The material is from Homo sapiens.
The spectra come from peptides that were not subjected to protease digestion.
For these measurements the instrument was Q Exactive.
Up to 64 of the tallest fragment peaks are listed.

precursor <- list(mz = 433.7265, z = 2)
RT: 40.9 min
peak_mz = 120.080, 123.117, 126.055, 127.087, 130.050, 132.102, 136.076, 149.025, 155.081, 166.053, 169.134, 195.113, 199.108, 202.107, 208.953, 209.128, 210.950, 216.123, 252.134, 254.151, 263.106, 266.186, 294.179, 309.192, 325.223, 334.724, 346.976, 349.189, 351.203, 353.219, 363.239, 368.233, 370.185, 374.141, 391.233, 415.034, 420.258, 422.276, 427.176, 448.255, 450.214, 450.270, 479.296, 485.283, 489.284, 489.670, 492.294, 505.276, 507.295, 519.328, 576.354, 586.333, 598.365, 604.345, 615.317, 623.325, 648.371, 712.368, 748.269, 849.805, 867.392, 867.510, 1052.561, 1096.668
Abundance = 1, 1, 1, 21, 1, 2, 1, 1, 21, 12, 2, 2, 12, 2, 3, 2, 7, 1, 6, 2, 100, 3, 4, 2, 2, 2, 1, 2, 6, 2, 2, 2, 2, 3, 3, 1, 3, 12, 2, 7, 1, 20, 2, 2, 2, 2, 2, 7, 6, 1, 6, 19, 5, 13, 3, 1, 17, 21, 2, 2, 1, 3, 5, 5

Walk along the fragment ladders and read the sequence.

Neutral mass 865.438 Da (precursor m/z 433.7265, 2+).

The y ladder begins at 19.018 (water plus a proton) and is read from the C-terminus:
y1 166.053: +147.035 = M(+15.99)
y2 263.106: +97.053 = P
y(n) 615.317: +352.211 = a gap of unknown composition
y(n) 712.368: +97.051 = P
MH+ minus the last y ion: 154.08 = a gap, perhaps G + P

b series from the N-terminal end, starting value H+ (1.007):
b2 155.081: +154.074 = a gap, perhaps G + P
b3 252.134: +97.053 = P
b4 349.189: +97.055 = P
b5 448.255: +99.066 = V
b6 505.276: +57.021 = G
b7 604.345: +99.069 = V
From the final b ion to the whole peptide (MH+ minus water): 244.09 = a gap, perhaps M(+15.99) + P

Reading, N- to C-terminus: [154.074]PPVGVPM[+15.9949] (unresolved stretches are given as masses).

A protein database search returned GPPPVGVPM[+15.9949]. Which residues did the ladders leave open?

154.074: GP, 154.074 by calculation
The peptide's calculated mass is 865.437 Da.

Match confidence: 99%
Peak annotations: 127.087 (a2), 155.081 (b2), 166.053 (y1), 195.113 (internal PP), 199.108 (y2-CH4SO), 252.134 (b3), 254.151 (internal PVG), 263.106 (y2), 294.179 (internal PPV), 349.189 (b4), 351.203 (internal PPVG), 353.219 (internal PVGV), 391.233 (internal PPPV), 420.258 (a5), 448.255 (b5), 450.270 (internal PPVGV), 505.276 (b6), 586.333 (b7-H2O), 604.345 (b7), 615.317 (y6), 648.371 (y7-CH4SO), 712.368 (y7)